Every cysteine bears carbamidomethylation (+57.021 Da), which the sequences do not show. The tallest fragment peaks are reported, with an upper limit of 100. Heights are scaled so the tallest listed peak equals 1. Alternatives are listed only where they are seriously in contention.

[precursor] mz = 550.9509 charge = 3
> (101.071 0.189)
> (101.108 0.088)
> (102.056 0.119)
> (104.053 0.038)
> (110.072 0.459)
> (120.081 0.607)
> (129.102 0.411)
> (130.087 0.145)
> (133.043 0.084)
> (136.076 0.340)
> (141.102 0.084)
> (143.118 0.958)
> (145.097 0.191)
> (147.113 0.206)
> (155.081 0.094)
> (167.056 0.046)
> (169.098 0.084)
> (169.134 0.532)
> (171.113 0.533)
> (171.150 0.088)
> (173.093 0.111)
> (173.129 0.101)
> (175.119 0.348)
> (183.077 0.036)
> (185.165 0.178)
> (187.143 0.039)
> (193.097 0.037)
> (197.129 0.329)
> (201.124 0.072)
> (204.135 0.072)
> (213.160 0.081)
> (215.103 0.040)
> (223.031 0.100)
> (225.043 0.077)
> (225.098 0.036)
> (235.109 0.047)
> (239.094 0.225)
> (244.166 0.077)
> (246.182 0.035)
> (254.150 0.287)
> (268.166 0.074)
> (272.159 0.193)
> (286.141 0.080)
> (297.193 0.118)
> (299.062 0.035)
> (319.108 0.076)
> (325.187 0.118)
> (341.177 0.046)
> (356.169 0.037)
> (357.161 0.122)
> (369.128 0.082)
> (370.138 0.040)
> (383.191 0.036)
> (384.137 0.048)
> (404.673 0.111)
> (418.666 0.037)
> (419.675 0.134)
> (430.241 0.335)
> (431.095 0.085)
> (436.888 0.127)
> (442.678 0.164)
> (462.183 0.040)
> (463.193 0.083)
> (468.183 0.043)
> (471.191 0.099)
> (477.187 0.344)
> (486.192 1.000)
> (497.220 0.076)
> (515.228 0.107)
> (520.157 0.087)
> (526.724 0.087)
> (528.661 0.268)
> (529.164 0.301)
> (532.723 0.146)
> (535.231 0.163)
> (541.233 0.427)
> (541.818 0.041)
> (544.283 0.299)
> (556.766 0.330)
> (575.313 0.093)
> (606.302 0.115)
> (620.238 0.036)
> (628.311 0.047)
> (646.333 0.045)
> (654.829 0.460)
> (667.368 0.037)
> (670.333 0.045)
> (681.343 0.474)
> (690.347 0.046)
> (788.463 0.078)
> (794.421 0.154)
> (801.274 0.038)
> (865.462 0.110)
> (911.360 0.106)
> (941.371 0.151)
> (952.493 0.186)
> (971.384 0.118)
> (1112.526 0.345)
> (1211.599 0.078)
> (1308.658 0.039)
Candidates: {"AVTAPVCSAIHNPTGR": 0.99}
Monoisotopic mass: 1649.8308 Da | Explained intensity: 39% | Backbone bonds with an ion: 12 of 15 | Observed mass: 1649.831 Da
Assigned peaks: 110.072 -> imm H, 133.043 -> imm C(cam), 143.118 -> a2, 171.113 -> b2, 175.119 -> y1, 244.166 -> a3, 254.150 -> b3-H2O, 268.166 -> int. APV, 272.159 -> b3, 319.108 -> int. CSA, 325.187 -> b4-H2O, 341.177 -> y6++, 357.161 -> int. PVC, 430.241 -> y4, 515.228 -> int. PVCSA, 544.283 -> y5, 556.766 -> y10++, 606.302 -> y11++, 628.311 -> int. PVCSAI, 654.829 -> y12++, 681.343 -> y6, 690.347 -> y13++, 794.421 -> y7, 865.462 -> y8, 952.493 -> y9, 1112.526 -> y10, 1211.599 -> y11, 1308.658 -> y12

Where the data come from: Source organism: Homo sapiens. Sample conditions: material: liver tissue; method: LC-MS/MS, Q Exactive HF. Precursors were fragmented using HCD.